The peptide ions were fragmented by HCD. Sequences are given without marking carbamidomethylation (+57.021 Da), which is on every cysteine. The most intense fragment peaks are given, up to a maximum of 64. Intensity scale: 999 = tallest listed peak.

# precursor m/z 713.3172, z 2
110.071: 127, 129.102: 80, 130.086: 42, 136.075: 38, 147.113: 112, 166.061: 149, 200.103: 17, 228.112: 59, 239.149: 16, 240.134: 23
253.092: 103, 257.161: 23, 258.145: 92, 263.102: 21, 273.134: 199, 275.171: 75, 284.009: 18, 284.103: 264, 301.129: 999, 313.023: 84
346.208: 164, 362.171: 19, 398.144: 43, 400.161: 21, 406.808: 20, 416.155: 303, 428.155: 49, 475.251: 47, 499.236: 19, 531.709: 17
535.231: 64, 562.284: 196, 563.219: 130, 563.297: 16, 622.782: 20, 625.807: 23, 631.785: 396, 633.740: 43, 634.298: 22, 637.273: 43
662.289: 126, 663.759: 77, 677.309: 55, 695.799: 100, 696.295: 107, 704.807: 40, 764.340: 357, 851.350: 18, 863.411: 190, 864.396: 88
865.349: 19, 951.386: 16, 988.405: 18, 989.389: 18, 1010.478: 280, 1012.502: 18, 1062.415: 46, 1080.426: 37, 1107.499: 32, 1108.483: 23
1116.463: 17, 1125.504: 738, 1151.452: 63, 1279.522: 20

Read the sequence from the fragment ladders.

The precursor sits at m/z 713.3172 with charge 2+, so the neutral mass is 1424.620 Da.

y series read C-terminus first; origin at water plus a proton (19.018):
y1 147.113: +128.095 = K
y2 275.171: +128.058 = Q
y3 346.208: +71.037 = A
y4 475.251: +129.043 = E
y5 562.284: +87.033 = S
y6 677.309: +115.025 = D
y7 764.340: +87.031 = S
y8 863.411: +99.071 = V
y9 1010.478: +147.067 = F
y10 1125.504: +115.026 = D
The last y ion falls 300.12 short of MH+, which corresponds to maybe H + Y, or N + W; order not shown

With a proton (1.007) as the starting point, the b ladder from the N-terminus reads:
b2 301.129: +300.122 = maybe H + Y, or N + W; order not shown
b3 416.155: +115.026 = D
b4 563.219: +147.064 = F
b5 662.289: +99.070 = V
b(n) 951.386: +289.097 = a gap (residues unknown)
b(n) 1080.426: +129.040 = E
b(n) 1151.452: +71.026 = A
b(n) 1279.522: +128.070 = Q
Last b -> MH+ - H2O (whole peptide): 128.09 = K

That gives [300.122 Da]DFVSDSEAQK; these steps do not settle the rest.

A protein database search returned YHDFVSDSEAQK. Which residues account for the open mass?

300.122 Da is YH, whose residues add up to 300.122.
Total: 1424.621 Da calculated, 1424.620 Da from the precursor.

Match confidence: 99%
Identified fragments: imm. H 110.071; y1-H2O 129.102; y1-NH3 130.086; imm. Y 136.075; y1 147.113; int AQ 200.103; int HD 253.092; y2-H2O 257.161; y2-NH3 258.145; int DF 263.102; a2 273.134; y2 275.171; b2 301.129; y3 346.208; int DFV 362.171; b3-H2O 398.144; int HDF 400.161; b3 416.155; y4 475.251; b9-H2O++ 531.709; a4 535.231; y5 562.284; b4 563.219; y11-H2O++ 622.782; y11++ 631.785; a5 634.298; b5 662.289; y6 677.309; prec-NH3++ 704.807; y7 764.340; y8 863.411; b8 951.386; y9 1010.478; b9-H2O 1062.415; b9 1080.426; y10-H2O 1107.499; y10-NH3 1108.483; y10 1125.504; b10 1151.452; b11 1279.522